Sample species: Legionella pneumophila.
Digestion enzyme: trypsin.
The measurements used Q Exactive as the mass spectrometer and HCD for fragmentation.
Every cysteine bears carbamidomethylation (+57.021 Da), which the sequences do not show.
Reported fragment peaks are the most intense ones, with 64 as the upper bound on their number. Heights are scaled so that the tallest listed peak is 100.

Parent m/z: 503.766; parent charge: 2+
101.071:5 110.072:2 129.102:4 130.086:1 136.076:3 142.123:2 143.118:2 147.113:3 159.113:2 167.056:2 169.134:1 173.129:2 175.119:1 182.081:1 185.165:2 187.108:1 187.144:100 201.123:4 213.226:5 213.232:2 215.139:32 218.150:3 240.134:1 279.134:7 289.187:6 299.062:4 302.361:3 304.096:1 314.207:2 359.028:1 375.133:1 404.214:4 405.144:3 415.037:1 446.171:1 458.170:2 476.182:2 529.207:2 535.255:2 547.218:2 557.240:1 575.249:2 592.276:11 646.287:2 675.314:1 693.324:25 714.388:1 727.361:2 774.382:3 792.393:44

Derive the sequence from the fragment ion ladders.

The precursor at m/z 503.766 with charge 2+ has a neutral mass of 1005.517 Da.

y fragments, read from the C-terminus, starting with one water and one proton (19.018):
y1 147.113: +128.095 = K
y2 218.150: +71.037 = A
y3 289.187: +71.037 = A
y4 404.214: +115.027 = D
y5 535.255: +131.041 = M
y6 592.276: +57.021 = G
y7 693.324: +101.048 = T
y8 792.393: +99.069 = V
What is left from the last y ion to MH+: 214.13 = a gap (could be L/I + T, in either order)

b ladder (N-terminus first), start = proton (1.007):
b2 215.139: +214.132 = a gap (could be L/I + T, in either order)
b3 314.207: +99.068 = V

That gives <214.132>VTGMDAAK; these steps do not settle the rest.

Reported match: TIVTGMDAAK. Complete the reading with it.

TI weighs 214.132, for the gap of 214.132.
Peptide mass: 1005.516 Da (calculated).

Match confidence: high
Explained peaks: 147.11 -> y1+, 218.15 -> y2+, 289.19 -> y3+, 404.21 -> y4+, 535.26 -> y5+, 592.28 -> y6+, 693.32 -> y7+, 792.39 -> y8+, 215.14 -> b2+, 314.21 -> b3+, 129.10 -> y1-H2O+, 130.09 -> y1-NH3+, 201.12 -> y2-NH3+, 575.25 -> y6-NH3+, 675.31 -> y7-H2O+, 774.38 -> y8-H2O+, 187.14 -> a2+, 304.10 -> int. GMD, 375.13 -> int. GMDA, 405.14 -> int. TGMD